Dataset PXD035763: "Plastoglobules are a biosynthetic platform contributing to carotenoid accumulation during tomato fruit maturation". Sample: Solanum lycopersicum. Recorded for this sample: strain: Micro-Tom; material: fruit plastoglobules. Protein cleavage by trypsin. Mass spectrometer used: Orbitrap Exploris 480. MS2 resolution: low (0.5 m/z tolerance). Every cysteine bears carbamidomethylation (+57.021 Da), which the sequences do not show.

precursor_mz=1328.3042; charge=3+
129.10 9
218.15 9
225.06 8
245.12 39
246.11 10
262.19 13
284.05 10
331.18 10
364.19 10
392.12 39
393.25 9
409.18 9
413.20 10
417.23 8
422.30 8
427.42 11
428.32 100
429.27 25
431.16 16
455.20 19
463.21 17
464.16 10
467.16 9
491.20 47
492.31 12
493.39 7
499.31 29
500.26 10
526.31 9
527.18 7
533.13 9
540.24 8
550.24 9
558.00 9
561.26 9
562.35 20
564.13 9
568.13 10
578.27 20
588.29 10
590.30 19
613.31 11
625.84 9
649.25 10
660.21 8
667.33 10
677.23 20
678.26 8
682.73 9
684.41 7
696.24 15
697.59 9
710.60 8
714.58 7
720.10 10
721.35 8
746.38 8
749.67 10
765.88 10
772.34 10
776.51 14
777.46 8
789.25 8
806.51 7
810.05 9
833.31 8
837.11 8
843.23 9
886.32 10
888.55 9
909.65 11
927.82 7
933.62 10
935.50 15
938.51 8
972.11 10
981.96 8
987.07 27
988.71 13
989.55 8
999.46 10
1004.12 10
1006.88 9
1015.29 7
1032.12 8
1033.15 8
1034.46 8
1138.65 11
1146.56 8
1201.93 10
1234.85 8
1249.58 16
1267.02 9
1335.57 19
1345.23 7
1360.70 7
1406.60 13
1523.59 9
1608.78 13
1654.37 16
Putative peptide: DAPM[+15.9949]FVVGVNENEYKPELDIVSNASCTTNCLAPLAK (0.90)
Chemical formula: C171H272N44O59S3
Precursor mass error: +2.7 ppm
Share of listed intensity explained: 31%
Precursor neutral mass: 3981.891 Da
Residues the ladder does not order: D1-P3, V9-Y14, K15-N23, S25-T28, C30-L31, A35-K36
Identified fragments: [(218.15, "y2"), (331.18, "y3"), (428.32, "y4"), (499.31, "y5"), (772.34, "y7"), (886.32, "y8"), (1335.57, "y12"), (1406.60, "y13"), (1201.93, "y22^2+"), (284.05, "b3"), (431.16, "b4"), (578.27, "b5"), (677.23, "b6"), (776.51, "b7"), (833.31, "b8"), (417.23, "b8^2+"), (129.10, "y1-H2O"), (413.20, "b4-H2O"), (550.24, "a5"), (649.25, "a6"), (429.27, "y4 M+1"), (500.26, "y5 M+1"), (678.26, "b6 M+1"), (777.46, "b7 M+1")]